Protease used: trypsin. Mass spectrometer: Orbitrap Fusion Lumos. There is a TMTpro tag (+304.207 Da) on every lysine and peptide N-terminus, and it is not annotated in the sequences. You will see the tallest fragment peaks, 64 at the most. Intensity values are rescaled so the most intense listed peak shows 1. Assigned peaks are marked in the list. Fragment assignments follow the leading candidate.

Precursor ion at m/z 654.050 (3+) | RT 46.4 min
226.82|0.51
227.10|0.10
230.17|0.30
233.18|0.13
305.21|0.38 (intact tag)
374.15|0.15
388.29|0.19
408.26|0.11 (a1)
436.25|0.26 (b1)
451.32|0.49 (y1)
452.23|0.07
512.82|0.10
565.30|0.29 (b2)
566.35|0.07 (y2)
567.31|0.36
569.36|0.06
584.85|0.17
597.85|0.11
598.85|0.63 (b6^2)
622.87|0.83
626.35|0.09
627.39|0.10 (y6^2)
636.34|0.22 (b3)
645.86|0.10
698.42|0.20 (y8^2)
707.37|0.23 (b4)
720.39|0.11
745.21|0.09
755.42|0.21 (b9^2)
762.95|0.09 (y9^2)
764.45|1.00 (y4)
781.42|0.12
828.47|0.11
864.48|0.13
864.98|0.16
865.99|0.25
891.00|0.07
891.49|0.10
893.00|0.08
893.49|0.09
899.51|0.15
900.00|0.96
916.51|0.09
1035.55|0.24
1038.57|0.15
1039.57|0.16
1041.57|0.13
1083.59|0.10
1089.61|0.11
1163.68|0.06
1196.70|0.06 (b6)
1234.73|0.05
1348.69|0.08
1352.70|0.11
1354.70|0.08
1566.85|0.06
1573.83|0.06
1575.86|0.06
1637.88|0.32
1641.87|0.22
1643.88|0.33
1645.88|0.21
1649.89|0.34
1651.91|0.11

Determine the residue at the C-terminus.
Lysine, K.

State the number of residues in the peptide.
Peptide length = 10 residues.

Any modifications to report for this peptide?
No modifications to list.

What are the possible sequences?
MEAAGKPTDK (confidence 99%)

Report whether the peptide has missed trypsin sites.
Zero missed sites.

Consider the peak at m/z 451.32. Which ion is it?
m/z 451.32 is y1: the last residue (K), charge 1+.